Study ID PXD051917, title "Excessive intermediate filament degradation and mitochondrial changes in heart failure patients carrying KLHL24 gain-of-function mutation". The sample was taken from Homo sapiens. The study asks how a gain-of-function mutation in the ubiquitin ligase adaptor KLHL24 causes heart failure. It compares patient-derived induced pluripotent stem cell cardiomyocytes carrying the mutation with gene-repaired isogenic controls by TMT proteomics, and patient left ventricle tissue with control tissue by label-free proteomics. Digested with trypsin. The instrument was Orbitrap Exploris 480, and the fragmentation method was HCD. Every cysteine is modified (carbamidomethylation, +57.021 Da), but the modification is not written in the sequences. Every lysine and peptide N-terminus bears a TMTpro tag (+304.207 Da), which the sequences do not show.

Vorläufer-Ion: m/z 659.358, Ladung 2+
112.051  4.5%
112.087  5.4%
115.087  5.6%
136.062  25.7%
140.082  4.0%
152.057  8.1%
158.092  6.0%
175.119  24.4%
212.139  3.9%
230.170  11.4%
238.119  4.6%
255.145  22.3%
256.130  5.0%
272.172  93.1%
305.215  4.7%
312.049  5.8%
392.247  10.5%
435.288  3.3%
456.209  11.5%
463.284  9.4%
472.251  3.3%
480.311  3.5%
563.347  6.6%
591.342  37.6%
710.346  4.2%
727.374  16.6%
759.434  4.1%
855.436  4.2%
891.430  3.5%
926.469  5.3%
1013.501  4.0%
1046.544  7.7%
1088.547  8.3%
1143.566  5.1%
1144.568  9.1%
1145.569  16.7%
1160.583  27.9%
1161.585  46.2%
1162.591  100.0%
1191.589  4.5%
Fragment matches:
  175.119 y1
  272.172 y2
  472.251 y4
  727.374 y7
  855.436 y8
  926.469 y9
  392.247 b1
  463.284 b2
  591.342 b3
  759.434 b5
  1046.544 b8
  158.092 y1-NH3
  255.145 y2-NH3
  710.346 y7-NH3
  435.288 a2
  563.347 a3
  238.119 internal PAS-H2O
  256.130 internal PAS
  456.209 internal PASAE
  112.087 immonium R-NH3
  305.215 cleaved tag
Leading candidate: SAQPASAEPR
Estimated probability: 99%
Modified residues: only the fixed ones
Elemental formula: C49[13C]7H93N15[15N]2O19
Monoisotopic mass: 1316.7009 Da
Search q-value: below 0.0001
Protein match: Talin-1 (TLN1, Q9Y490)
Taxon: Homo sapiens